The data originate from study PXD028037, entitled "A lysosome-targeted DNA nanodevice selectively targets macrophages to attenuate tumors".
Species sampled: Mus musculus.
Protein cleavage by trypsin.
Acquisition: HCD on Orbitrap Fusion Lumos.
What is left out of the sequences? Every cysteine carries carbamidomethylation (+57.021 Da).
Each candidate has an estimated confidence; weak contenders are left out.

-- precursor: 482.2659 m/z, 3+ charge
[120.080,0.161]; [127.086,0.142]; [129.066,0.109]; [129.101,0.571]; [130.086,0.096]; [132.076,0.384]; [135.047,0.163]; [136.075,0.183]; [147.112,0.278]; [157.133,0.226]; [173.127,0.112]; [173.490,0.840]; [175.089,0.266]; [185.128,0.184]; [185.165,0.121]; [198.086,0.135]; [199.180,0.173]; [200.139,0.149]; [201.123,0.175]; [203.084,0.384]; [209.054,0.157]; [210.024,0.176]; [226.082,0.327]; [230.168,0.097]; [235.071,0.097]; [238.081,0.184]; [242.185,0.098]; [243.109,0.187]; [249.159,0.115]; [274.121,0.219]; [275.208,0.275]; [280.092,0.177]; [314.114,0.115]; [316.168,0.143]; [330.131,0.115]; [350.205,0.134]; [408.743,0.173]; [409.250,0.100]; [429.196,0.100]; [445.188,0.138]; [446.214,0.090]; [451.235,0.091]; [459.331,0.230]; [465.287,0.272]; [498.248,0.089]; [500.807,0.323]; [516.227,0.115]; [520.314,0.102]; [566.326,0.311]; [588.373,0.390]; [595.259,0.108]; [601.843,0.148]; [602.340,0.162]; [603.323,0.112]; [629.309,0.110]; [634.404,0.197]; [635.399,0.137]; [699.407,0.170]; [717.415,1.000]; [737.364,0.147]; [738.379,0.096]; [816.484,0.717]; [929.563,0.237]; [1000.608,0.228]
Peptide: NQAMALVEEALKK (0.99)
Mods: none
Chemical formula: C62H109N17O20S
Calculated mass: 1443.7755 Da
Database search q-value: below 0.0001
Organism: Mus musculus
Neutral mass: 1443.776 Da
Marked peaks:
* 147.112 = y1
* 275.208 = y2
* 459.331 = y4
* 230.168 = y4^2
* 588.373 = y5
* 717.415 = y6
* 816.484 = y7
* 408.743 = y7^2
* 929.563 = y8
* 465.287 = y8^2
* 1000.608 = y9
* 500.807 = y9^2
* 566.326 = y10^2
* 601.843 = y11^2
* 243.109 = b2
* 445.188 = b4
* 516.227 = b5
* 629.309 = b6
* 129.101 = y1-H2O
* 130.086 = y1-NH3
* 699.407 = y6-H2O
* 350.205 = y6-H2O^2
* 226.082 = b2-NH3
* 157.133 = internal-AL-CO
* 175.089 = internal-AM-CO
* 185.128 = internal-AL
* 203.084 = internal-AM
* 242.185 = internal-LK
* 274.121 = internal-AMA
* 316.168 = internal-MAL
* 330.131 = internal-EEA
* 429.196 = internal-VEEA
* 602.340 = y11^2 isotope